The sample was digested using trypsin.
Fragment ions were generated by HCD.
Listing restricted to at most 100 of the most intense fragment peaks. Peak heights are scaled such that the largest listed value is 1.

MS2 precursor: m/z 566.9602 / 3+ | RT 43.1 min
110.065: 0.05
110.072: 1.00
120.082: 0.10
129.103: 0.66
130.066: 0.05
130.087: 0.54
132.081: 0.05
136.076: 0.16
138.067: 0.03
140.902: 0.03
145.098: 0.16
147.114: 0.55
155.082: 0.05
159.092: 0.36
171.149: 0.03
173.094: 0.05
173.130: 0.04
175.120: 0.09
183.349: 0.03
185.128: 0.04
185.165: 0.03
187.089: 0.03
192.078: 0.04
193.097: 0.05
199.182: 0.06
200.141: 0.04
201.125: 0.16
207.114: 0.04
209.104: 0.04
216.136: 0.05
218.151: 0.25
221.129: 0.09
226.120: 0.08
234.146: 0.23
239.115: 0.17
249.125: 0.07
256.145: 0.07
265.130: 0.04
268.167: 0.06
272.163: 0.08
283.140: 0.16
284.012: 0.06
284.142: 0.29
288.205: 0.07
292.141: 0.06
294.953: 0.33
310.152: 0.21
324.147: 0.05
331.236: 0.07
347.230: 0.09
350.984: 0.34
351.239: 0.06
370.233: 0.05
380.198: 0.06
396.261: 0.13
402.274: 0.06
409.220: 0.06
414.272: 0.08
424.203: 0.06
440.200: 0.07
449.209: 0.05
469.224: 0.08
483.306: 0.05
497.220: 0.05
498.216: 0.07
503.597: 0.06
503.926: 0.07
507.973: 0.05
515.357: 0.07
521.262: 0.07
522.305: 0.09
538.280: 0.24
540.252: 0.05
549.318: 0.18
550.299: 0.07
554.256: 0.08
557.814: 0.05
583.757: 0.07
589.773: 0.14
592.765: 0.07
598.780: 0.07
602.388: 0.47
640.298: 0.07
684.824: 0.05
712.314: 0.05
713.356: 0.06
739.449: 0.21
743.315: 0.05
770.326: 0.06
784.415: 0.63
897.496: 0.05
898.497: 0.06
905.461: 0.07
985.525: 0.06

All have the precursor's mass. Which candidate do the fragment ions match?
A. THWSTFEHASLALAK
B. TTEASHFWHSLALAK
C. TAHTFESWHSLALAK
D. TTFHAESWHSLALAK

C, sequence TAHTFESWHSLALAK. Counting the matched b and y ions gives 9 for A, 10 for B, 12 for C and 10 for D.

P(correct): 99%
Fragment ions:
  110.072 imm H
  120.082 imm F
  129.103 y1-18
  130.087 y1-17
  145.098 a2
  147.114 y1
  155.082 b2-18
  159.092 imm W
  173.094 b2
  185.128 internal LA
  200.141 y2-18
  201.125 y2-17
  209.104 internal AH
  218.151 y2
  221.129 internal TF-28
  239.115 internal HT
  249.125 internal TF
  272.163 internal SLA
  292.141 b3-18
  310.152 b3
  324.147 internal WH
  331.236 y3
  370.233 y7^2
  402.274 y4
  409.220 internal HSLA
  498.216 internal SWHS
  515.357 y5
  540.252 b5-18
  583.757 b10-18^2
  592.765 b10^2
  602.388 y6
  640.298 b11-18^2
  684.824 b12^2
  739.449 y7